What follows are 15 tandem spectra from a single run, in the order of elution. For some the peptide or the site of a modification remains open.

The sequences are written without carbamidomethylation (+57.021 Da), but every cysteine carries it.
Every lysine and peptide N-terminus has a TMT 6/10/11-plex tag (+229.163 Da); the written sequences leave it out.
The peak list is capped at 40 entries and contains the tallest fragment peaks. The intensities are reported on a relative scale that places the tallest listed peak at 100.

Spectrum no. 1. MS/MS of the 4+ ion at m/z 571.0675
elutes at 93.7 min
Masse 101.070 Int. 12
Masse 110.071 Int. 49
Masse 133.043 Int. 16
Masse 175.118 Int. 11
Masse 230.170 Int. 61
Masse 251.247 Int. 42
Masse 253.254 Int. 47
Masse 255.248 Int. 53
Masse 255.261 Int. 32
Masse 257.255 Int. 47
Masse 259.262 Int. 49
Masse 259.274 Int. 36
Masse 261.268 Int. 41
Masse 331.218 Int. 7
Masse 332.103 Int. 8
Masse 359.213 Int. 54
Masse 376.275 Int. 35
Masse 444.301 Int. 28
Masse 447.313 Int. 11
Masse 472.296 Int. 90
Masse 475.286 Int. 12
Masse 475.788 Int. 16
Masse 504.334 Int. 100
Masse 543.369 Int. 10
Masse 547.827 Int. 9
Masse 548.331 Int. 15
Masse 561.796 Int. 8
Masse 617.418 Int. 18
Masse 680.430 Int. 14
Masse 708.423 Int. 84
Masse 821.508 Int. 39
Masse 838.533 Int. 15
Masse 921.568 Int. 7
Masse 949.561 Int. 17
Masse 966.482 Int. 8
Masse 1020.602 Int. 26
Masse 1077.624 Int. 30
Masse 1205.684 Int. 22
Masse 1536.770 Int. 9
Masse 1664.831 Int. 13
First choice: EIVHLQAGQCGNQIGAK
Confidence in the match: 50%
Lower-ranked matches: EIVHIQAGQCGNQIGAK [50%]
The I/L forms fit the peaks equally well.
Interpreted peaks (best match): 101.070 is immonium Q, 110.071 is immonium H, 133.043 is immonium C(cam), 230.170 is whole tag, 331.218 is a1, 332.103 is int. CGN, 359.213 is b1, 376.275 is y1, 444.301 is a2, 447.313 is y2, 472.296 is b2, 475.286 is b6(2+), 504.334 is y3, 543.369 is a3, 617.418 is y4, 680.430 is a4, 708.423 is b4, 821.508 is b5, 921.568 is a6, 949.561 is b6, 1020.602 is b7, 1077.624 is b8, 1205.684 is b9, 1536.770 is b12, 1664.831 is b13

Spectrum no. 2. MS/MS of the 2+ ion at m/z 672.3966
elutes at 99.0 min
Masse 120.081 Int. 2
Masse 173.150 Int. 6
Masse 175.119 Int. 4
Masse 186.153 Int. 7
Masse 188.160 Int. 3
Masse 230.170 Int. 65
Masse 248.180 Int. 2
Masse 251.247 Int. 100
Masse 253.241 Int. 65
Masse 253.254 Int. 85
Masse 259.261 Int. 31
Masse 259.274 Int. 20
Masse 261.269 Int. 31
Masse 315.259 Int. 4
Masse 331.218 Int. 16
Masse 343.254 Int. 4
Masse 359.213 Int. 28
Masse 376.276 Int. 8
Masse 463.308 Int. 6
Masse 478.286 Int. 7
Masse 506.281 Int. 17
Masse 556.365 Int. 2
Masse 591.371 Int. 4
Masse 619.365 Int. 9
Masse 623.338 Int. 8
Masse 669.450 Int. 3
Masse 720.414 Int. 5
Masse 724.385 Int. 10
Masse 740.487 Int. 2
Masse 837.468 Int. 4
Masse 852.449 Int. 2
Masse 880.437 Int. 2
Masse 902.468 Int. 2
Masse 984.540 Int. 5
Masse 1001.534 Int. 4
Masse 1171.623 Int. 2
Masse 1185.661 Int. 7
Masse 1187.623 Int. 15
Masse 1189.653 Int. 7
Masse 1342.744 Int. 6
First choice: LVGGLASENVR
Confidence in the match: 90%
Lower-ranked matches: none
Share of listed intensity explained: 15%; Bond coverage: 6 of 10; Order not shown by the fragments: S7-V10
Interpreted peaks: 175.119 is y1, 230.170 is whole tag, 315.259 is a1, 343.254 is b1, 556.365 is b4, 669.450 is b5, 740.487 is b6, 902.468 is y9, 1001.534 is y10

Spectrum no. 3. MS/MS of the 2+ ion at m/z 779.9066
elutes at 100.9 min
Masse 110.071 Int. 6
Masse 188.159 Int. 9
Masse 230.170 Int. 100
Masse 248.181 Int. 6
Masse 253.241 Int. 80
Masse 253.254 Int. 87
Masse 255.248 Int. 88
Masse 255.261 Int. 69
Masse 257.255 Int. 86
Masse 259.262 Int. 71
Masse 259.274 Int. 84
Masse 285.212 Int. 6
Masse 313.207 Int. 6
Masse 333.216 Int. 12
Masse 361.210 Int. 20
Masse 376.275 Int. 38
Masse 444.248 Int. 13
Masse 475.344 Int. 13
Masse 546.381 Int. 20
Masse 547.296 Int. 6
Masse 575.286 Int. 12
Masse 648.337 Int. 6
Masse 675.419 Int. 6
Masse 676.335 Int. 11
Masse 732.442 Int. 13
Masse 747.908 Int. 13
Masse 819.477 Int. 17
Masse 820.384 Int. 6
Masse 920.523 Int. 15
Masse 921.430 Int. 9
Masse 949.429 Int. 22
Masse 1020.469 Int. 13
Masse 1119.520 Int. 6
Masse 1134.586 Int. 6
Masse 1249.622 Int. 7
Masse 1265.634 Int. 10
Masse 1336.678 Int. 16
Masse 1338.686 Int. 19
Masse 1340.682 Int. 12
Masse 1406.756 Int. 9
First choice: MMM(+15.99)TSGEAVK
Confidence in the match: 50%
Lower-ranked matches: MM(+15.99)MTSGEAVK [35%]
These differ only in where the modification sits.
Interpreted peaks (best match): 230.170 is whole tag, 333.216 is a1, 361.210 is b1, 376.275 is y1, 475.344 is y2, 546.381 is y3, 575.286 is b3-CH4SO, 675.419 is y4, 676.335 is b4-CH4SO, 732.442 is y5, 747.908 is parent-CH4SO(2+), 819.477 is y6, 820.384 is b6-CH4SO, 920.523 is y7, 949.429 is b7-CH4SO, 1020.469 is b8-CH4SO

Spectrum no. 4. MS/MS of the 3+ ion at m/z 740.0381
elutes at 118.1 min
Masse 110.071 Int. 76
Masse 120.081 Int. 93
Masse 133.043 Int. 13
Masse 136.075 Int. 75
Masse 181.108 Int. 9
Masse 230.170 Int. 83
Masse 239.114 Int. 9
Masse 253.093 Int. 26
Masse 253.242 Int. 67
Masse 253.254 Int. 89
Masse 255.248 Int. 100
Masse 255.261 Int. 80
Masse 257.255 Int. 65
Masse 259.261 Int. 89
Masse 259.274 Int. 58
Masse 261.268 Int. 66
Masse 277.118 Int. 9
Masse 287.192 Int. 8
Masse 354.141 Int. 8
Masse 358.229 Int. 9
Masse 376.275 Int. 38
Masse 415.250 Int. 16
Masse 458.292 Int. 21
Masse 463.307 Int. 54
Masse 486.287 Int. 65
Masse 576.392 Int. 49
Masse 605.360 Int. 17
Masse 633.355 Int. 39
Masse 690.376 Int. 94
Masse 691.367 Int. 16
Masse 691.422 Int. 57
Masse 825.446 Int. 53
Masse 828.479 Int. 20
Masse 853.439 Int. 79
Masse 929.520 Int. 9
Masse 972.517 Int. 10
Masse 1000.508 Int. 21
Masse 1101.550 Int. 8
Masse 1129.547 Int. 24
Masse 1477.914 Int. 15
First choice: GAGAFGYFECTHDISK
Confidence in the match: 99%
Lower-ranked matches: none
Share of listed intensity explained: 62%; Bond coverage: 15 of 15; Order not shown by the fragments: none
Interpreted peaks: 110.071 is immonium H, 120.081 is immonium F, 133.043 is immonium C(cam), 136.075 is immonium Y, 230.170 is whole tag, 239.114 is int. TH, 253.093 is int. HD, 277.118 is int. FE, 287.192 is b1, 354.141 is int. THD, 358.229 is b2, 376.275 is y1, 415.250 is b3, 458.292 is a4, 463.307 is y2, 486.287 is b4, 576.392 is y3, 605.360 is a5, 633.355 is b5, 690.376 is b6, 691.422 is y4, 825.446 is a7, 828.479 is y5, 853.439 is b7, 929.520 is y6, 972.517 is a8, 1000.508 is b8, 1101.550 is a9, 1129.547 is b9

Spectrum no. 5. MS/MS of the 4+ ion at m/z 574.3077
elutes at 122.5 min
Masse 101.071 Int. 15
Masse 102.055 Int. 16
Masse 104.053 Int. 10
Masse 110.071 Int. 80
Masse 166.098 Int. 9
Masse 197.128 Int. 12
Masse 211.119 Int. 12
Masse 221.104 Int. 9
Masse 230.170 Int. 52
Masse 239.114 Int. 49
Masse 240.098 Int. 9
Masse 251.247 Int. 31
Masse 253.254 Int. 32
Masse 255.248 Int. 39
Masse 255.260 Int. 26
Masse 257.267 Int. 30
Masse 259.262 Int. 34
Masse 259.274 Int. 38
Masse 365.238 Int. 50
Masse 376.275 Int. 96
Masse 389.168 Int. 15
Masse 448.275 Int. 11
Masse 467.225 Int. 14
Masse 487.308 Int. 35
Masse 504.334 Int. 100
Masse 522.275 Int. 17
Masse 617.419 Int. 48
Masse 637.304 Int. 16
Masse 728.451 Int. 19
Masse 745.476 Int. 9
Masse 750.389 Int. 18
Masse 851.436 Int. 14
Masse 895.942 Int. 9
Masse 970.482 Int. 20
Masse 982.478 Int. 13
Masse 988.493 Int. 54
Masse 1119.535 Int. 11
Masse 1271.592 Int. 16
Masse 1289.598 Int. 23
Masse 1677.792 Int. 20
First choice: HTIDEYMTSLEQLQK
Confidence in the match: 90%
Lower-ranked matches: none
Share of listed intensity explained: 55%; Bond coverage: 6 of 14; Order not shown by the fragments: H1-Y6, T8-E11
Interpreted peaks: 101.071 is immonium Q, 102.055 is immonium E, 104.053 is immonium M, 110.071 is immonium H, 230.170 is whole tag, 376.275 is y1, 487.308 is y2-NH3, 504.334 is y2, 617.419 is y3, 728.451 is y4-NH3, 745.476 is y4, 895.942 is b13(2+), 970.482 is b6-H2O, 988.493 is b6, 1119.535 is b7, 1289.598 is b9-H2O, 1677.792 is b12

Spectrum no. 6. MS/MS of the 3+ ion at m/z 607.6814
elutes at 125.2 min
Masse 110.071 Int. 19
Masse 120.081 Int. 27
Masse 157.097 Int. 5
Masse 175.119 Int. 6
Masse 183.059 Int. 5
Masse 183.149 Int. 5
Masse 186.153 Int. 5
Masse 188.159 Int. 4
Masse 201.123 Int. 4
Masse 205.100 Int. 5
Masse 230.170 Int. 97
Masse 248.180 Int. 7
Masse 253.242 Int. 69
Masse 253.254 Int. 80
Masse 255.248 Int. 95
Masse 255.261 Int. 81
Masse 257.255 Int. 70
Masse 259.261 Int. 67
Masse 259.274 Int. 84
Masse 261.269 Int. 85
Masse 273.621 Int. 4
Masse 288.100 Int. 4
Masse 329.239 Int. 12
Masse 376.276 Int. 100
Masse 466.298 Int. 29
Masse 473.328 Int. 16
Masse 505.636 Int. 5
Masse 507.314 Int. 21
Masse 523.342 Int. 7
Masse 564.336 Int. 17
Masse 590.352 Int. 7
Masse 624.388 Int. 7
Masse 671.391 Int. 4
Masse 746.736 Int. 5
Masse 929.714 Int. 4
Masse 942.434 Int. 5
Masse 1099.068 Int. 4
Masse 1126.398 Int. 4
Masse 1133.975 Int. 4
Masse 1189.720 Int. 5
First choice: VHFVAEGEVTFK
Confidence in the match: 90%
Lower-ranked matches: none
Share of listed intensity explained: 28%; Bond coverage: 5 of 11; Order not shown by the fragments: F3-V9
Interpreted peaks: 110.071 is immonium H, 120.081 is immonium F, 230.170 is whole tag, 329.239 is b1, 376.276 is y1, 466.298 is b2, 523.342 is y2, 624.388 is y3

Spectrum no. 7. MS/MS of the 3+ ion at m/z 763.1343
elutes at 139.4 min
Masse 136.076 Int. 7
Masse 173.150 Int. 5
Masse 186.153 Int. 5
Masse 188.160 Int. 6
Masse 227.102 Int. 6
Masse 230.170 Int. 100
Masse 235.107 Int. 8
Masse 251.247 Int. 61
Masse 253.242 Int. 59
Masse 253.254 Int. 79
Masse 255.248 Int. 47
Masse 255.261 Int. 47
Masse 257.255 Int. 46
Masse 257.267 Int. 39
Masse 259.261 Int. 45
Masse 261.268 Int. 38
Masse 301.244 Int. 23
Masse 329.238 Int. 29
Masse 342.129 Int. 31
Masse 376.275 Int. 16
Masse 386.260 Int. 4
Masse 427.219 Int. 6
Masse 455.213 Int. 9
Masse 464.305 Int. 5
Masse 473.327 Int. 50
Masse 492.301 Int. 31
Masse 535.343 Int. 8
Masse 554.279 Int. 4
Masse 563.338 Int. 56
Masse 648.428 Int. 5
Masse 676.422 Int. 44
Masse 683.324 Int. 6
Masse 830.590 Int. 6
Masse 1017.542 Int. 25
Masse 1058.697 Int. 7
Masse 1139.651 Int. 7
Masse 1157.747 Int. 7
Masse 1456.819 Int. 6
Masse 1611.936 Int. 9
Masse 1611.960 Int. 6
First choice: VYALPEDIVEVKPK
Confidence in the match: 99%
Lower-ranked matches: none
Share of listed intensity explained: 47%; Bond coverage: 9 of 13; Order not shown by the fragments: P5-D7, I8-V9, E10-V11
Interpreted peaks: 136.076 is immonium Y, 230.170 is whole tag, 301.244 is a1, 329.238 is b1, 342.129 is int. PED, 376.275 is y1, 455.213 is int. LPED, 464.305 is a2, 473.327 is y2, 492.301 is b2, 535.343 is a3, 554.279 is int. PEDIV, 563.338 is b3, 648.428 is a4, 676.422 is b4, 683.324 is int. PEDIVE, 830.590 is y3, 1017.542 is b7, 1058.697 is y5, 1611.960 is y10

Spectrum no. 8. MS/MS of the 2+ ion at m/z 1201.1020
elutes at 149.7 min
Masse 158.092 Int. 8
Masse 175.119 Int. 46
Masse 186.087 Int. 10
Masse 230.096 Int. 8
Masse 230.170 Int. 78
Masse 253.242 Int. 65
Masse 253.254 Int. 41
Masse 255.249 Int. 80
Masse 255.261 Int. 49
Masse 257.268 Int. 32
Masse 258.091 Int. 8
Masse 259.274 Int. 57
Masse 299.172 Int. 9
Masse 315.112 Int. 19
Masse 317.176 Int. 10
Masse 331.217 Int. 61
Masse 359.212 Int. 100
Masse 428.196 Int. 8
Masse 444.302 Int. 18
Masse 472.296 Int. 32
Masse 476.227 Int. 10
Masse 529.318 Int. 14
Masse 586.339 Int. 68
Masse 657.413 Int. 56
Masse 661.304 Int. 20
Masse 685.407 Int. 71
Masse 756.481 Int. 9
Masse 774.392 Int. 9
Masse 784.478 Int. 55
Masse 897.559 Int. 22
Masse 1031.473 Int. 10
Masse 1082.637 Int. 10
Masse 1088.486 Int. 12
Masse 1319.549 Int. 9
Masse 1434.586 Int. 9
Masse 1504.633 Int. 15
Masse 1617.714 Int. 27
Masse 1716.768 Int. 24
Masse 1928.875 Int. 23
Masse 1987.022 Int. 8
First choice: EIGGVVLANACGPCIGQWDR
Confidence in the match: 99%
Lower-ranked matches: none
Share of listed intensity explained: 67%; Bond coverage: 14 of 19; Order not shown by the fragments: A8-N9, A10-C11, P13-C14, G16-Q17, W18-D19
Interpreted peaks: 158.092 is y1-NH3, 175.119 is y1, 186.087 is int. AN, 230.096 is int. PC-CO, 230.170 is whole tag, 258.091 is int. PC, 299.172 is int. LAN, 315.112 is int. CGP, 331.217 is a1, 359.212 is b1, 428.196 is int. GPCI, 444.302 is a2, 472.296 is b2, 476.227 is y3, 529.318 is b3, 586.339 is b4, 657.413 is a5, 661.304 is y5, 685.407 is b5, 756.481 is a6, 774.392 is y6, 784.478 is b6, 897.559 is b7, 1031.473 is y8, 1082.637 is b9, 1088.486 is y9, 1319.549 is y11, 1504.633 is y13, 1617.714 is y14

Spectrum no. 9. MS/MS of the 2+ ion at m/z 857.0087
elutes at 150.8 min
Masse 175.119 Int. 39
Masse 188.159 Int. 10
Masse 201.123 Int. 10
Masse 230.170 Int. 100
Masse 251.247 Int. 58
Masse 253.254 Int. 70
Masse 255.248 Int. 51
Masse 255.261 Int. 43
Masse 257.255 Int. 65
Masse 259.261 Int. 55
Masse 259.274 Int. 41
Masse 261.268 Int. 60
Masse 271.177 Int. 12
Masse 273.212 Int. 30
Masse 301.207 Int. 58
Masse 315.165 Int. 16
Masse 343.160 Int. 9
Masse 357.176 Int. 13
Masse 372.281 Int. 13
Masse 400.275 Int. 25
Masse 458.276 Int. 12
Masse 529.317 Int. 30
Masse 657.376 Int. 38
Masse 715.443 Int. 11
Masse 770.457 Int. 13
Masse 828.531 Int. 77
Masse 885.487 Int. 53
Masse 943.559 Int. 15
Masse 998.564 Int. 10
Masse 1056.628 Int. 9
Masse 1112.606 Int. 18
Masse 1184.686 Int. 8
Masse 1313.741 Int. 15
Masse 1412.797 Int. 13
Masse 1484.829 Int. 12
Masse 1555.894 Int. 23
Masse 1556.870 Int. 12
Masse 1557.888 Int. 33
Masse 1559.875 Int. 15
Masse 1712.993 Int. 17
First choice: AVEQIDIGGVTLLR
Confidence in the match: 99%
Lower-ranked matches: none
Share of listed intensity explained: 52%; Bond coverage: 9 of 13; Order not shown by the fragments: V10-L13
Interpreted peaks: 175.119 is y1, 201.123 is int. VT, 230.170 is whole tag, 271.177 is y2-NH3, 273.212 is a1, 301.207 is b1, 315.165 is int. GGVT, 343.160 is int. DIGG, 357.176 is int. VEQ, 372.281 is a2, 400.275 is b2, 529.317 is b3, 657.376 is b4, 715.443 is y7, 770.457 is b5, 828.531 is y8, 885.487 is b6, 943.559 is y9, 998.564 is b7, 1056.628 is y10, 1112.606 is b9, 1184.686 is y11, 1313.741 is y12, 1412.797 is y13

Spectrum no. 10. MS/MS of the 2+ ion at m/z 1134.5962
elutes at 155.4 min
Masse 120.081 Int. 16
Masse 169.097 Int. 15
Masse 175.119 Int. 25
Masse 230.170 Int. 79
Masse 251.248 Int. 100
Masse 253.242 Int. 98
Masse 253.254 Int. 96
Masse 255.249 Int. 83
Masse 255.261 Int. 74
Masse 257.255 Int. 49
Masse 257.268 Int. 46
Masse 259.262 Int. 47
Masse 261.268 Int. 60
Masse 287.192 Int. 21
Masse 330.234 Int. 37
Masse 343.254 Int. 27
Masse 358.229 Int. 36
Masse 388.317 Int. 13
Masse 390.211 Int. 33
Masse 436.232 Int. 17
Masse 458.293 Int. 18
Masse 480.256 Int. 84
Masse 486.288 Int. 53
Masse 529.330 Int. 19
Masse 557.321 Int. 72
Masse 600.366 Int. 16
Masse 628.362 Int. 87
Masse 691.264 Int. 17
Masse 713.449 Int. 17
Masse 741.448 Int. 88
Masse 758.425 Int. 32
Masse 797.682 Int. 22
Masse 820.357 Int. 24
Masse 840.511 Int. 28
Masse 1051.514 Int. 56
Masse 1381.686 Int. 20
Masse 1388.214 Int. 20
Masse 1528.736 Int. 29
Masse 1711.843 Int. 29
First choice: GAQAAIVVYDITNQDTFGR
Confidence in the match: 99%
Lower-ranked matches: none
Share of listed intensity explained: 46%; Bond coverage: 10 of 18; Order not shown by the fragments: V8-D10, I11-D15, T16-G18
Interpreted peaks: 120.081 is immonium F, 175.119 is y1, 230.170 is whole tag, 287.192 is b1, 330.234 is a2, 358.229 is b2, 458.293 is a3, 480.256 is y4, 486.288 is b3, 529.330 is a4, 557.321 is b4, 600.366 is a5, 628.362 is b5, 713.449 is a6, 741.448 is b6, 820.357 is y7-NH3, 840.511 is b7, 1051.514 is y9

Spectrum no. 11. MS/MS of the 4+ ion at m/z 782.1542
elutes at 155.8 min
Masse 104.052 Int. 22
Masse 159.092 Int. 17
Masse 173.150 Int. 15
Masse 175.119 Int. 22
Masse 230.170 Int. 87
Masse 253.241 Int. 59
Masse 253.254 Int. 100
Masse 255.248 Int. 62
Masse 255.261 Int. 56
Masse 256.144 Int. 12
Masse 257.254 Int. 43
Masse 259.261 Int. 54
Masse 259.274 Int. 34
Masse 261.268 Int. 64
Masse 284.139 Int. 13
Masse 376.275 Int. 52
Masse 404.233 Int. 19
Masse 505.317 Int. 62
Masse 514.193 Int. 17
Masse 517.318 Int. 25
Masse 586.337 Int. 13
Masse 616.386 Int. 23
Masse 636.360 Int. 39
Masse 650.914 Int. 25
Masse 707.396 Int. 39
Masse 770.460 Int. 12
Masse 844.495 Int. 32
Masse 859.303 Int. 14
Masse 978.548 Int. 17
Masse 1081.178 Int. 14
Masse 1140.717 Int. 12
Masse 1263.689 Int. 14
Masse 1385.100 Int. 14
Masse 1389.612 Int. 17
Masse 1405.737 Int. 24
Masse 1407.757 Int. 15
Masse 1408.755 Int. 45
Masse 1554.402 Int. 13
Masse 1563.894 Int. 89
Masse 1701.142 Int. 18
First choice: SSIVLDVKPWDDETDMEAMEK
Confidence in the match: 90%
Lower-ranked matches: none
Share of listed intensity explained: 35%; Bond coverage: 9 of 20; Order not shown by the fragments: S1-S2, L5-D6, V7-K8, P9-E17
Interpreted peaks: 104.052 is immonium M, 159.092 is immonium W, 230.170 is whole tag, 376.275 is y1, 404.233 is b2, 505.317 is y2, 514.193 is int. PWDD, 517.318 is b3, 616.386 is b4, 636.360 is y3, 650.914 is b8(2+), 707.396 is y4, 844.495 is b6

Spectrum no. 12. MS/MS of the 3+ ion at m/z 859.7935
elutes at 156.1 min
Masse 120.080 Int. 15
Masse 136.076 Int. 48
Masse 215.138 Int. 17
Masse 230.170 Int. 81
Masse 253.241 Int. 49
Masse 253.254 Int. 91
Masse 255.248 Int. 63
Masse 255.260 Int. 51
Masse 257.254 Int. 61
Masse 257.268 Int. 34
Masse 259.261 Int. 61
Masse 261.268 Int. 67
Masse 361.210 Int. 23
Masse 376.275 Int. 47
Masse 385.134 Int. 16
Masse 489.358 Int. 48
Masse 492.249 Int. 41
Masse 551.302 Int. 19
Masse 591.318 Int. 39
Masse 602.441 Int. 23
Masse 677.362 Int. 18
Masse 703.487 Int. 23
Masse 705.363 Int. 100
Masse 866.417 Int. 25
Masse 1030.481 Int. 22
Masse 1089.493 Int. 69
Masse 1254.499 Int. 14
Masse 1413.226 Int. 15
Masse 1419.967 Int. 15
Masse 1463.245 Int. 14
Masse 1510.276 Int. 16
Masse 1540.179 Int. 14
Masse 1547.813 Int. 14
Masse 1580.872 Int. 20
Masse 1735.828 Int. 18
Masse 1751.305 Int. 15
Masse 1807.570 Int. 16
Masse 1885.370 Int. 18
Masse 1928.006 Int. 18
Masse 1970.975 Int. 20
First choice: MMVNPDGDITITNDGATILK
Confidence in the match: 90%
Lower-ranked matches: none
Share of listed intensity explained: 38%; Bond coverage: 9 of 19; Order not shown by the fragments: P5-D8, I9-A16
Interpreted peaks: 230.170 is whole tag, 361.210 is b1, 376.275 is y1, 385.134 is int. PDGD, 489.358 is y2, 492.249 is b2, 591.318 is b3, 602.441 is y3, 677.362 is a4, 703.487 is y4, 705.363 is b4, 1089.493 is b8

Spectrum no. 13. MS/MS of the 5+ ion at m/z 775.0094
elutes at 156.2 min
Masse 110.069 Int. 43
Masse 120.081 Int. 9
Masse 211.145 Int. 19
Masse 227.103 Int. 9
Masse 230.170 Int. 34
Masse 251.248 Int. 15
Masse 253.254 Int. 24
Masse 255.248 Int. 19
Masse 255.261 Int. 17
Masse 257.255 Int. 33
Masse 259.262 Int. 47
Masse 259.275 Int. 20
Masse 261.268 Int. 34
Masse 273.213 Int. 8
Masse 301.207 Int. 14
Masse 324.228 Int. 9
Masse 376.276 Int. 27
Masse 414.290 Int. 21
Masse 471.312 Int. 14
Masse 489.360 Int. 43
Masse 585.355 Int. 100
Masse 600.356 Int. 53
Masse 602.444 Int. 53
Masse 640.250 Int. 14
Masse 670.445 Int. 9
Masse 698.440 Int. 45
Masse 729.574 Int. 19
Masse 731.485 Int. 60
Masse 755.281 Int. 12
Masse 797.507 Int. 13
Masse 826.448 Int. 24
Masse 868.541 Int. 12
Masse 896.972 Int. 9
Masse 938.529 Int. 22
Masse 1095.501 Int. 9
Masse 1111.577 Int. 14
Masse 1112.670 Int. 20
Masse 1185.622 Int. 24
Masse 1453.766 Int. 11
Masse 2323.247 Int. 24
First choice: AIGNIVTGDDHQTQLVLDHNCLDPFHELLK
Confidence in the match: 90%
Lower-ranked matches: none
Share of listed intensity explained: 56%; Bond coverage: 14 of 29; Order not shown by the fragments: T7-D10, H11-L15, V16-D23, P24-F25
Interpreted peaks: 110.069 is immonium H, 120.081 is immonium F, 230.170 is whole tag, 273.213 is a1, 301.207 is b1, 376.276 is y1, 414.290 is b2, 471.312 is b3, 489.360 is y2, 585.355 is b4, 602.444 is y3, 670.445 is a5, 698.440 is b5, 731.485 is y4, 797.507 is b6, 868.541 is y5, 896.972 is b15(2+), 1112.670 is y7, 1185.622 is b10

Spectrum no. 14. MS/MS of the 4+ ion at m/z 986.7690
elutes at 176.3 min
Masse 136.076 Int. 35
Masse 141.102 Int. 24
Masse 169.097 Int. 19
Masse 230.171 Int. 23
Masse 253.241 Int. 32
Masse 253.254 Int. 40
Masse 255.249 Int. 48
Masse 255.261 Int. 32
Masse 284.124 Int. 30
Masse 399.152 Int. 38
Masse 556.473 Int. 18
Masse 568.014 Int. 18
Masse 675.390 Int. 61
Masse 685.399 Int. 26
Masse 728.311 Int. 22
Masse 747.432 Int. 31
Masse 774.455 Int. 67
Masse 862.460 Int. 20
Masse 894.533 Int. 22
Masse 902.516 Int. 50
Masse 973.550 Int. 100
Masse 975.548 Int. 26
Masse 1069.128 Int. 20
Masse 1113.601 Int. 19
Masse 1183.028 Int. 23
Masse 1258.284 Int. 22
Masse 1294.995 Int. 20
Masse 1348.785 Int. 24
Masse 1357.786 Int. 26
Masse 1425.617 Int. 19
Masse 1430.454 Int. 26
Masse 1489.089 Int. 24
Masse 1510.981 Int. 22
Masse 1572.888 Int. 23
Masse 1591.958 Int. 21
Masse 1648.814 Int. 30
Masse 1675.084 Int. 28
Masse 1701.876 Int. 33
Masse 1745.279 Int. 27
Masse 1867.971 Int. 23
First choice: GSITSVQAIYVPADDLTDPAPATTFAHLDATTVLSR
Confidence in the match: 60%
Lower-ranked matches: other [40%]
Interpreted peaks: 136.076 is immonium Y, 230.171 is whole tag, 284.124 is int. PAD, 399.152 is int. PADD, 675.390 is b5, 747.432 is y7, 774.455 is b6, 862.460 is y8, 902.516 is b7, 973.550 is b8, 975.548 is y9, 1348.785 is b11

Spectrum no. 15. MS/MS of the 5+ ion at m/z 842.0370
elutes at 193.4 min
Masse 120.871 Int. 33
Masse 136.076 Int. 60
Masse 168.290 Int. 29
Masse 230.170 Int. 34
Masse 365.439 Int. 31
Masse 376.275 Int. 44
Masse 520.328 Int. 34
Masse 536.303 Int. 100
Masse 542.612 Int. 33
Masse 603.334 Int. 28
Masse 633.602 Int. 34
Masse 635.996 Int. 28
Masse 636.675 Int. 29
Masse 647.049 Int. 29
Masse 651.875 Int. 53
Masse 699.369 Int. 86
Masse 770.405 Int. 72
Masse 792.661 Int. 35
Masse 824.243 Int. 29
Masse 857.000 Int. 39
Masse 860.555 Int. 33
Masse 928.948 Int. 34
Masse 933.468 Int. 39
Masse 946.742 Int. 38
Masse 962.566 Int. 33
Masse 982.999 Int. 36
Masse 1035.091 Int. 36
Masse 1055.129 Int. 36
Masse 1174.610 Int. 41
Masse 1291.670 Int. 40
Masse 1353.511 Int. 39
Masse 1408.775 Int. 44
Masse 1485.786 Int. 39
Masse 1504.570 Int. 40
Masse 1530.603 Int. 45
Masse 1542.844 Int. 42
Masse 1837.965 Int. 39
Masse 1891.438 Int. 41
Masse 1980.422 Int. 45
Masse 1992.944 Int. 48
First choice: EMLNEVKPLISSEDNEEAMLGVSSLVYAYCK
Confidence in the match: 90%
Lower-ranked matches: none
Share of listed intensity explained: 34%; Bond coverage: 8 of 30; Order not shown by the fragments: E1-L3, N4-K7, P8-S11, S12-V26
Interpreted peaks: 136.076 is immonium Y, 230.170 is whole tag, 376.275 is y1, 536.303 is y2, 603.334 is b3, 651.875 is b7(2+), 699.369 is y3, 770.405 is y4, 857.000 is b11(2+), 933.468 is y5

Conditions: Species of origin: Mytilus galloprovincialis. Experimental condition: material: oocytes; multiplexed conditions: seawater control, DMSO 1.5 M, ethylene glycol 1.5 M, each cryoprotectant with flash freezing or monitored slow freezing; fraction: 5. Proteins were subjected to digestion with trypsin. What were the spectra measured on? LTQ Orbitrap Elite.